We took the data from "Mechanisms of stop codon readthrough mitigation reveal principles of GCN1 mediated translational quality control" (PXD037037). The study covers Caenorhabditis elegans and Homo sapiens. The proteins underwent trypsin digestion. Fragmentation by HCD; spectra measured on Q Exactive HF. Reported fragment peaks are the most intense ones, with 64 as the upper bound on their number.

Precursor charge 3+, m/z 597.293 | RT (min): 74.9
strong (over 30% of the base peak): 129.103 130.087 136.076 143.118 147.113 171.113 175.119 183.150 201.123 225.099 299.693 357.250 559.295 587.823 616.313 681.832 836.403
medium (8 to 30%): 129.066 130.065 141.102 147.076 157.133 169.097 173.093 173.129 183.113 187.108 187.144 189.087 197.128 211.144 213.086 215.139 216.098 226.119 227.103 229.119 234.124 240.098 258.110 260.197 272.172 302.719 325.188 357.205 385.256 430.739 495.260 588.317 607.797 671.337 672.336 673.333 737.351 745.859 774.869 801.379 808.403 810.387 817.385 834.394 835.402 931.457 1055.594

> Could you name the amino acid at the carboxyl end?
That is arginine (R).

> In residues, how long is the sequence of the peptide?
16 residues long.

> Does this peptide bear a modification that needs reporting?
Yes, this peptide has deamidation on N11.

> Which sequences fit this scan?
AVEQMNGAEFN(+0.98)GRPLR, probability 0.99

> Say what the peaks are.
y1 175.119, y3 385.256, y5(2+) 299.693, y6(2+) 357.205, y7(2+) 430.739, y8(2+) 495.260, y10(2+) 559.295, y11(2+) 616.313, y12(2+) 681.832, y13(2+) 745.859, y14(2+) 810.387, b2 171.113, y11-NH3(2+) 607.797, y12-NH3(2+) 673.333, y13-NH3(2+) 737.351, y14-H2O(2+) 801.379, a2 143.118, int GAE-H2O 240.098, int GAE 258.110

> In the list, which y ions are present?
y1, y3, y5, y6, y7, y8, y10, y11, y12, y13 and y14.

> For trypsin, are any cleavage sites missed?
None present.